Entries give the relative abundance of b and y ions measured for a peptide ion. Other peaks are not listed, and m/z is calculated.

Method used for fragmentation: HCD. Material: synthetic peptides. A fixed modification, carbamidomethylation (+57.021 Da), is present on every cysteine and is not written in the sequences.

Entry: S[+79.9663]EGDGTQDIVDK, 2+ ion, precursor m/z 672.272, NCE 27
- (147.1128 260) <y1>
- (262.1397 810) <y2>
- (297.0482 80) <b2>
- (354.0697 80) <b3>
- (359.1925 20) <y6^2+>
- (361.2082 660) <y3>
- (469.0966 40) <b4>
- (474.2922 270) <y4>
- (495.7405 30) <y9^2+>
- (524.2513 110) <y10^2+>
- (589.3192 390) <y5>
- (717.3777 500) <y6>
- (818.4254 470) <y7>
- (875.4469 1000) <y8>
- (990.4738 940) <y9>
- (1047.4952 770) <y10>
- (1176.5378 50) <y11>

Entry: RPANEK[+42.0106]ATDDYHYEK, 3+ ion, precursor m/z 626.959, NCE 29
- (147.1128 650) <y1>
- (254.1611 110) <b2>
- (276.1554 230) <y2>
- (288.6425 80) <y4^2+>
- (325.1983 130) <b3>
- (369.6983 820) <b6^2+>
- (370.1741 90) <y5^2+>
- (405.2169 520) <b7^2+>
- (427.6876 90) <y6^2+>
- (439.2187 510) <y3>
- (455.7407 240) <b8^2+>
- (485.2010 210) <y7^2+>
- (535.7249 490) <y8^2+>
- (568.2838 860) <b5>
- (576.2776 340) <y4>
- (656.2962 80) <y10^2+>
- (720.8287 110) <b12^2+>
- (738.3893 990) <b6>
- (739.3409 520) <y5>
- (802.3604 110) <b13^2+>
- (809.4265 970) <b7>
- (854.3679 510) <y6>
- (866.8817 130) <b14^2+>
- (1025.5011 120) <b9>
- (1070.4425 1000) <y8>
- (1140.5280 300) <b10>
- (1141.4796 970) <y9>
- (1303.5913 100) <b11>

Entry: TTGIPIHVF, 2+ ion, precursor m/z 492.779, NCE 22
- (166.0863 60) <y1>
- (203.1026 340) <b2>
- (260.1241 180) <b3>
- (265.1547 20) <y2>
- (306.6788 30) <y5^2+>
- (360.7056 10) <b7^2+>
- (373.2082 240) <b4>
- (402.2136 70) <y3>
- (410.2398 20) <b8^2+>
- (442.2554 30) <y8^2+>
- (612.3504 1000) <y5>
- (725.4344 30) <y6>
- (782.4559 540) <y7>
- (883.5036 30) <y8>

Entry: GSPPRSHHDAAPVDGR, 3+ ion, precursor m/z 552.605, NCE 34
- (145.0608 90) <b2>
- (175.1190 60) <y1>
- (232.1404 1000) <y2>
- (272.1479 100) <y5^2+>
- (343.1850 40) <y7^2+>
- (347.1674 100) <y3>
- (428.7123 110) <b8^2+>
- (469.2279 290) <y9^2+>
- (486.2257 460) <b9^2+>
- (521.7443 420) <b10^2+>
- (543.2885 810) <y5>
- (557.2629 300) <b11^2+>
- (582.2994 50) <b6>
- (614.3256 310) <y6>
- (659.3240 60) <y12^2+>
- (685.3628 610) <y7>
- (707.8503 380) <y13^2+>
- (712.8369 110) <b14^2+>
- (719.3583 530) <b7>
- (756.3767 500) <y14^2+>
- (800.3897 530) <y8>
- (937.4486 30) <y9>
- (1113.5184 100) <b11>

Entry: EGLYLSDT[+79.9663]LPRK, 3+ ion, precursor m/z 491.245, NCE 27
- (147.1128 70) <y1>
- (187.0713 90) <b2>
- (200.6370 10) <y3^2+>
- (257.1790 30) <y4^2+>
- (300.1554 60) <b3>
- (400.2667 270) <y3>
- (405.1995 60) <y6^2+>
- (448.7155 1000) <y7^2+>
- (505.2575 950) <y8^2+>
- (513.3508 130) <y4>
- (586.7892 510) <y9^2+>
- (643.3312 200) <y10^2+>
- (671.8420 40) <y11^2+>
- (694.3647 20) <y5>
- (809.3917 40) <y6>
- (896.4237 150) <y7>
- (1009.5078 20) <y8>

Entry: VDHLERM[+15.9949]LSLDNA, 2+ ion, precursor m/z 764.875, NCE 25
- (204.0979 222) <y2>
- (319.1248 222) <y3>
- (352.1616 333) <b3>
- (465.2456 111) <b4>
- (519.2409 111) <y5>
- (549.2740 333) <b9^2+>
- (594.2882 222) <b5>
- (605.8161 222) <b10^2+>
- (657.8271 444) <y11^2+>
- (663.3295 1000) <b11^2+>
- (715.3406 111) <y12^2+>
- (720.3510 778) <b12^2+>
- (935.4615 111) <y8>
- (1010.5088 333) <b8>
- (1064.5040 222) <y9>
- (1097.5408 111) <b9>
- (1177.5881 111) <y10>
- (1210.6249 222) <b10>
- (1325.6519 111) <b11>

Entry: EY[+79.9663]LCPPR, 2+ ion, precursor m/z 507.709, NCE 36
- (175.1190 350) <y1>
- (272.1717 130) <y2>
- (369.2245 1000) <y3>
- (373.0795 100) <b2>
- (486.1636 30) <b3>
- (529.2551 400) <y4>
- (642.3392 290) <y5>
- (885.3688 40) <y6>

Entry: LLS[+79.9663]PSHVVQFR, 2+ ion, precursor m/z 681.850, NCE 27
- (175.1190 120) <y1>
- (227.1754 90) <b2>
- (322.1874 100) <y2>
- (393.2245 350) <y6^2+>
- (394.1738 270) <b3>
- (436.7405 50) <y7^2+>
- (450.2459 170) <y3>
- (485.2669 1000) <y8^2+>
- (549.3143 280) <y4>
- (568.7661 600) <y9^2+>
- (625.3081 90) <y10^2+>
- (648.3828 210) <y5>
- (715.3174 50) <b6>
- (785.4417 250) <y6>
- (814.3859 60) <b7>
- (872.4737 120) <y7>
- (913.4543 70) <b8>
- (969.5265 700) <y8>
- (1041.5128 50) <b9>
- (1136.5248 60) <y9>

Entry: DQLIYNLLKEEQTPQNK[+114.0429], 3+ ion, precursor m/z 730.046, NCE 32
- (244.0928 1000) <b2>
- (261.1557 210) <y1>
- (357.1768 400) <b3>
- (375.1987 260) <y2>
- (470.2609 50) <b4>
- (503.2572 20) <y3>
- (600.3100 610) <y4>
- (664.8439 10) <y10^2+>
- (701.3577 110) <y5>
- (721.3859 20) <y11^2+>
- (778.4073 10) <y12^2+>
- (829.4163 20) <y6>
- (843.4409 20) <b14^2+>
- (859.9390 60) <y13^2+>
- (860.4512 50) <b7>
- (907.4702 20) <b15^2+>
- (916.4811 30) <y14^2+>
- (958.4589 10) <y7>
- (964.4916 10) <b16^2+>
- (973.0231 20) <y15^2+>
- (1087.5015 20) <y8>
- (1215.5964 70) <y9>
- (1328.6804 50) <y10>
- (1441.7645 20) <y11>

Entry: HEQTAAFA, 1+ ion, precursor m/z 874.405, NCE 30
- (267.1088 1000) <b2>
- (395.1674 510) <b3>
- (496.2150 460) <b4>
- (567.2521 770) <b5>
- (638.2892 910) <b6>
- (785.3577 680) <b7>

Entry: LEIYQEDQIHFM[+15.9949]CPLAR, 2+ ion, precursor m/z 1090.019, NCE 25
- (910.4274 333) <y7>
- (912.4138 667) <y14^2+>
- (968.9559 333) <y15^2+>
- (1047.4863 1000) <y8>